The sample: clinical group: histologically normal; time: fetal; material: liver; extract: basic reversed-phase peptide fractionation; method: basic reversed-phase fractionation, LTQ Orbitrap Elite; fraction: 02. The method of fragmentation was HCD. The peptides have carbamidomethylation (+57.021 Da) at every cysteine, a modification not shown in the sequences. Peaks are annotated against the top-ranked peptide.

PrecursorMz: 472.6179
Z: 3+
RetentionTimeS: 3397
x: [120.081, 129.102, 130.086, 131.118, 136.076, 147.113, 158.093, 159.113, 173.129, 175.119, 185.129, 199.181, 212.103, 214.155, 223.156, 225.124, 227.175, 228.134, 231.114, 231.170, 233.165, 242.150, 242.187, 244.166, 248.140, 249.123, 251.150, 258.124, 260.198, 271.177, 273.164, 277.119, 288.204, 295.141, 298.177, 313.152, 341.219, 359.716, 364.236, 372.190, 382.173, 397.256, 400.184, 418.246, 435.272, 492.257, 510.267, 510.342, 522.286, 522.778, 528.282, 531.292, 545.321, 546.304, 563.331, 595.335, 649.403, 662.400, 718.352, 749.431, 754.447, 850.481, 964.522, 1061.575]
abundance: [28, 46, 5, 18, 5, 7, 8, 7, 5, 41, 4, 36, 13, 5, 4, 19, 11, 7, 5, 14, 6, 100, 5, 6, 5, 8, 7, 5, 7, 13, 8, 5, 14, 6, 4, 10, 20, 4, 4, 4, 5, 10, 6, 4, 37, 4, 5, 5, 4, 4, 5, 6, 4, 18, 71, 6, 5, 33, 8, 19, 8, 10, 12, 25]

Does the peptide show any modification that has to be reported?
No, none to report.

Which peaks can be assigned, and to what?
120.081 (imm F); 158.093 (y(1)-NH3); 175.119 (y(1)); 199.181 (a(2)); 212.103 (internal-PN); 227.175 (b(2)); 228.134 (internal-VQ); 242.187 (internal-LK); 271.177 (y(2)-NH3); 288.204 (y(2)); 295.141 (internal-PNT-H2O); 313.152 (internal-PNT); 400.184 (internal-PNTS); 418.246 (y(3)-NH3); 435.272 (y(3)); 522.286 (y(9)-H2O 2+); 522.778 (y(9)-NH3 2+); 531.292 (y(9) 2+); 545.321 (y(4)-H2O); 546.304 (y(4)-NH3); 563.331 (y(4)); 595.335 (y(10) 2+); 649.403 (b(6)-H2O); 662.400 (y(5)); 749.431 (y(6)); 754.447 (b(7)); 850.481 (y(7)); 964.522 (y(8)); 1061.575 (y(9))

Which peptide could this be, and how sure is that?
LLKPNTSVQFLR
Probability correct: 99%
Also possible: nothing close